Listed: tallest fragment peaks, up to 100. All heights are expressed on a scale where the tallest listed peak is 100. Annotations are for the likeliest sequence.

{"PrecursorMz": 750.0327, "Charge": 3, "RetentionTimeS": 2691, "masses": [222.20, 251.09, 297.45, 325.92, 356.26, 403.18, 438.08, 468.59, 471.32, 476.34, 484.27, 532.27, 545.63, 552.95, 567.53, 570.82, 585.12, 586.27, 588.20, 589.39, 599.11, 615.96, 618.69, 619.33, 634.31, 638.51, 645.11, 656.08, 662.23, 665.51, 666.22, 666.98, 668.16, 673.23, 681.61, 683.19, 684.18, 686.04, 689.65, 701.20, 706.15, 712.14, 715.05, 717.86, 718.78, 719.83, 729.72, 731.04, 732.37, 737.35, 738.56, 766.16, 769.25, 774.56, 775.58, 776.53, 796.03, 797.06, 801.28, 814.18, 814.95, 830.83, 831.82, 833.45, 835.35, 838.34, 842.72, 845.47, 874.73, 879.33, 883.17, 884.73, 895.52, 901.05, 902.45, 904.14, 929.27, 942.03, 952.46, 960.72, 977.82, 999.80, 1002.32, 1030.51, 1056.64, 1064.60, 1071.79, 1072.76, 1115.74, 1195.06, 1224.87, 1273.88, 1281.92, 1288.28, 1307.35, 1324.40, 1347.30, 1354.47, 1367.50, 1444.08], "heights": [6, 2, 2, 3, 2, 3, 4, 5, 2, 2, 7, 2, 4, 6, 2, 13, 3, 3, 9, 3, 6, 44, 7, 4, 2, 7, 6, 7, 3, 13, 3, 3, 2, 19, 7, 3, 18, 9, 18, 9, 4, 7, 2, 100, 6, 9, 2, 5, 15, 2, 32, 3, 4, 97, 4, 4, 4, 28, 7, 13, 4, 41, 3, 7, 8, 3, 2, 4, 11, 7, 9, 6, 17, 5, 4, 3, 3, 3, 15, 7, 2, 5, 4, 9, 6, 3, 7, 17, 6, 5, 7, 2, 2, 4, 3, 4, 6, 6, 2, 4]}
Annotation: 588.20 b5 | 615.96 y11 2+ | 665.51 b12-H2O 2+ | 673.23 a6 or y18 3+ | 684.18 b6-NH3 | 689.65 y12 2+ | 701.20 b6 | 717.86 y13 2+ | 774.56 y14 2+ | 814.18 b7 | 830.83 y15 2+ or b15 2+ | 952.46 y17 2+
Putative peptide: DDNNEIIGFDVDLAKEVGER
Chance of being right: 99%
Close rivals: -
Chemical formula: C95H150N26O37; Calculated monoisotopic mass: 2247.0655 Da; Intensity explained: 44%; Bonds covered: 6 of 19; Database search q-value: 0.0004; Protein: Amino acid ABC transporter substrate-binding protein (PAAT family) (C8U37_101158, A0A2T5IR90); Location: 55-74; Neutral mass: 2247.076 Da; Residues whose order the peaks leave open: D1-N3, N4-E5, D10-R20

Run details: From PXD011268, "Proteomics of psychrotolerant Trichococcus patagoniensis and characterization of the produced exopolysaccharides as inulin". The sample analysed here came from Trichococcus patagoniensis. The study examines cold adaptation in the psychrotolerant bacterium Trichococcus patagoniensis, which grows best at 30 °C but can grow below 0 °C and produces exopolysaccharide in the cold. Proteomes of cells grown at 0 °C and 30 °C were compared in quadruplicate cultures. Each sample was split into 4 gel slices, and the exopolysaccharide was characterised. Experimental condition: strain: DSM 18806T; material: cells; treatment: growth at 30 °C; extract: French press lysate, in-gel tryptic digest; fraction: gel slice c. The proteins underwent trypsin digestion. MS/MS on LTQ Orbitrap, fragmentation by CID. Fragment m/z values are accurate only to about 0.5.